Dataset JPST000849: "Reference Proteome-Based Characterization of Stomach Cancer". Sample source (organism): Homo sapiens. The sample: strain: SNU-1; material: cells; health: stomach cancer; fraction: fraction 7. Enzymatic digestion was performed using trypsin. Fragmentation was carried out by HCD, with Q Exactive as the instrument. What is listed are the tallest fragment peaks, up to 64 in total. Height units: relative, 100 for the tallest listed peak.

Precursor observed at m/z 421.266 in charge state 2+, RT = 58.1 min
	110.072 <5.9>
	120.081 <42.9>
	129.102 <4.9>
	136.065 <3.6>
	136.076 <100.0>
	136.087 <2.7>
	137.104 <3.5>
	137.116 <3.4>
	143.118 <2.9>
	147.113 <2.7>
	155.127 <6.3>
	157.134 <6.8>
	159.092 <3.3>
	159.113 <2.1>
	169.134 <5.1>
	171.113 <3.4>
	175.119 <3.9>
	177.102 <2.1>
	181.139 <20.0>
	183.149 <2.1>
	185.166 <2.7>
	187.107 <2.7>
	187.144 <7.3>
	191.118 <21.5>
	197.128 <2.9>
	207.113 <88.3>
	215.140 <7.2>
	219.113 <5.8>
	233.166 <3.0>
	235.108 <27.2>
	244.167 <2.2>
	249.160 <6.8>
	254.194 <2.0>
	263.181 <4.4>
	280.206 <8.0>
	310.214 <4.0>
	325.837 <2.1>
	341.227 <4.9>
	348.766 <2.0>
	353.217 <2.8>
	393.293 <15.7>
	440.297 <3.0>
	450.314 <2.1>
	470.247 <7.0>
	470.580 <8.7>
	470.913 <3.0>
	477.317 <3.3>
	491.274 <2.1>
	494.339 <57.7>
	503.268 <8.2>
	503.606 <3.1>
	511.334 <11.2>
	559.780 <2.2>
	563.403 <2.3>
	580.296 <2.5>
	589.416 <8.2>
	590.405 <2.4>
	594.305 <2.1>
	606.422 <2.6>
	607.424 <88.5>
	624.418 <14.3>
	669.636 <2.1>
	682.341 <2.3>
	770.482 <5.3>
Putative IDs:
1) AYLTLVR[+6.0201], 99%
Calculated mass: 840.5165 Da | Explained intensity: 64% | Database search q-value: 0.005
Assigned peaks: imm Y (136.076), y1 (181.139), int LT-28 (187.144), int LT-18 (197.128), a2 (207.113), int LT (215.140), b2 (235.108), y2-17 (263.181), y2 (280.206), y3 (393.293), y4-17 (477.317), y4 (494.339), y5-18 (589.416), y5-17 (590.405), y5 (607.424), y6 (770.482)